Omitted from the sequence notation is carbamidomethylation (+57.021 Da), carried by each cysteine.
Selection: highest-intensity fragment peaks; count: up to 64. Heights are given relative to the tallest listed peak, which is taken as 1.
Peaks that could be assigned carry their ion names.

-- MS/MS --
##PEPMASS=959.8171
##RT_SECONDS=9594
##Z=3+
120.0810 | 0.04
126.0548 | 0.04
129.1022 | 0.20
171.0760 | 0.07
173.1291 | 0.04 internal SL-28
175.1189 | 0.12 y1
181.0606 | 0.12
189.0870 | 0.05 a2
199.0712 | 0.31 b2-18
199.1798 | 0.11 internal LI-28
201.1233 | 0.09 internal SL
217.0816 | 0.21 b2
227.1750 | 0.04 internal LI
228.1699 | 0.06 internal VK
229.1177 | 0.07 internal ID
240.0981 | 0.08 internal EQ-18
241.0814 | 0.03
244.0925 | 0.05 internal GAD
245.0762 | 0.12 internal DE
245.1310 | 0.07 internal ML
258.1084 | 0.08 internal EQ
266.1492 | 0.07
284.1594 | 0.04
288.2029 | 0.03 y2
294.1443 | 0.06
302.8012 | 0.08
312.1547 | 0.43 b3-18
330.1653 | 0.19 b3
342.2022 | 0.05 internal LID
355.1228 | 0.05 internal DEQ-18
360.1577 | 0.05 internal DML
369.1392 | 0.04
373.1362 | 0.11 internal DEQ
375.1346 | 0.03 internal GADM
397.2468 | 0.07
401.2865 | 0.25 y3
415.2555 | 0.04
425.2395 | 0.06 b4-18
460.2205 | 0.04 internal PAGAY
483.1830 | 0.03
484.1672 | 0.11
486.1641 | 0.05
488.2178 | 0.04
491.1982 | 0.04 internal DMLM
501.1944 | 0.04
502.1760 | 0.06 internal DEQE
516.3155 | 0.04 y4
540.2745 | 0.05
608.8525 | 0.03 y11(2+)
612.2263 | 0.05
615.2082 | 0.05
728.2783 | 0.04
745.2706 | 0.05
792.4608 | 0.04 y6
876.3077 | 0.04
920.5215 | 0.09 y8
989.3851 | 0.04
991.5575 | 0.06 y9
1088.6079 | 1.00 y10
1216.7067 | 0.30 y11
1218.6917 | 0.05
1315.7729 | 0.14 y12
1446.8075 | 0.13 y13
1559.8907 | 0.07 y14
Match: ESLIDEQEGADMLMVKPAGAYLDIIR (prob. 99%)
Calculated mass: 2876.4300 Da
Protein match: Delta-aminolevulinic acid dehydratase (hemB, B4EX90)
Protein positions: 234-259
Species: Proteus mirabilis
Measured neutral mass: 2876.429 Da
Order taken from the database: E1-S2, I4-M12, G19-A20, Y21-L22

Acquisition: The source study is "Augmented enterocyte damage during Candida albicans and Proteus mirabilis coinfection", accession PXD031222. Species in the dataset: Candida albicans and Proteus mirabilis HI4320. Experimental condition: strain: HI4320; medium: KBM cell culture medium; treatment: none (unconditioned medium); time: 5 h. Proteolytic enzyme: trypsin. The mass spectrometer used for acquisition was Q Exactive HF.